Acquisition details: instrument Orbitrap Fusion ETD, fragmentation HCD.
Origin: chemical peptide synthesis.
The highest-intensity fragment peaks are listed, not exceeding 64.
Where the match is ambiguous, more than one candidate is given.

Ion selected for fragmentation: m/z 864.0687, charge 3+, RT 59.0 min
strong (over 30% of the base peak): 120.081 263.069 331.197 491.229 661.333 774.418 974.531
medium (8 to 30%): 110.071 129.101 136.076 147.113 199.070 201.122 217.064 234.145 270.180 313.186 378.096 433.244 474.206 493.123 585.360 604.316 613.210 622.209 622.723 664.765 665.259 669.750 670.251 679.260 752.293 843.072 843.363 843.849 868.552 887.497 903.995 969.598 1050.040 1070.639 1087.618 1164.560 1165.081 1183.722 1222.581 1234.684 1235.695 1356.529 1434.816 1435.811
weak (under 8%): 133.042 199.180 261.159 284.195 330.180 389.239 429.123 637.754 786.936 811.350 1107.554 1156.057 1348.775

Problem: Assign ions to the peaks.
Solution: {"y_3+": 331.197, "y_6+": 661.333, "y_7+": 774.418, "y_9+": 974.531, "y_4+": 491.229, "immonium F": 120.081, "b_2+": 263.069, "y_10+": 1087.618, "y_8+": 887.497, "y_11+ M+1": 1235.695, "b_4+": 493.123, "immonium Y": 136.076, "immonium H": 110.071, "y_11+": 1234.684, "b_3+": 378.096, "y_1+": 147.113, "y_13+ M+1": 1435.811, "y_20++ M+1": 1165.081, "y_13+": 1434.816, "y_2+": 234.145, "b_10++": 622.209, "b_10-H2O++": 613.210, "y_5+": 604.316, "b_11-H2O++ M+1": 670.251, "b_11-H2O++": 669.750, "internal SL": 201.122, "y_1-H2O+": 129.101, "b_2-CH4SO+": 199.070, "y_3-H2O+": 313.186, "b_12++": 752.293, "y_4-NH3+": 474.206, "y_20++": 1164.560, "y_20-NH3++": 1156.057, "b_4-CH4SO+": 429.123, "internal LF": 261.159, "immonium C(cam)": 133.042, "internal LLG": 284.195}

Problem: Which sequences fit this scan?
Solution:
  M[Oxidation]DDDYEAYHSLFLSLLGLC[Carbamidomethyl]PSK [99%]

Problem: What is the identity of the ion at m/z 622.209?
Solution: The peak at m/z 622.209 comes from b_10++, that is, the first 10 residues (MDDDYEAYHS), charge 2+.